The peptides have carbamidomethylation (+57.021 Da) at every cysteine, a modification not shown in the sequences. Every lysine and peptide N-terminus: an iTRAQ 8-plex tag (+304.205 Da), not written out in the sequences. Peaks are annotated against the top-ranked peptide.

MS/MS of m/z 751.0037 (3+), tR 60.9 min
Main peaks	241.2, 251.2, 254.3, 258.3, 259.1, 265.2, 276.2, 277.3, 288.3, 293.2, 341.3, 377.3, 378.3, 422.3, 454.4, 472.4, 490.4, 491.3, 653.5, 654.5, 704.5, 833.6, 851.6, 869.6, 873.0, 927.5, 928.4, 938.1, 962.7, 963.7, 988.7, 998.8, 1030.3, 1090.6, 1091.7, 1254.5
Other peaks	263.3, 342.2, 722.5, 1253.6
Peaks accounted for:
y2-18 258.3
y2 276.2
y3 377.3
y3 M+1 378.3
y4-18 472.4
y4 490.4
y4 M+1 491.3
y5 653.5
y5 M+1 654.5
y6-18 722.5
y7 869.6
b5 927.5
b5 M+1 928.4
b12^2+ 938.1
b13^2+ 988.7
b14-18^2+ 1030.3
b6 1090.6
b6 M+1 1091.7
b7 1253.6
Best hit: DYNDDYYEESYLTTR
Probability: 99%
Other possibilities: none
Mods: only the fixed ones
Molecular formula: C92[13C]7H139N22[15N]O37
Error: -0.7 ppm
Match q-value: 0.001
Protein match: Emerin (Emd, Q63190)
Neutral mass: 2249.989 Da
Order not shown by the fragments: D1-D5, E9-S10, T14-R15

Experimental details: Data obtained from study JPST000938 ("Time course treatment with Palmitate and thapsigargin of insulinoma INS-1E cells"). Origin (species): Rattus rattus. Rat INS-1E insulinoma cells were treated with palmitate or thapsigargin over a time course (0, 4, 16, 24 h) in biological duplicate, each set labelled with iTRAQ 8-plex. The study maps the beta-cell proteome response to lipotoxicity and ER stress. Sample details: material: INS-1E insulinoma cells; strain: INS-1E. Proteins were proteolysed with trypsin. Recorded with CID fragmentation (instrument: LTQ Orbitrap Velos). Expect fragment mass errors of up to 0.5 m/z.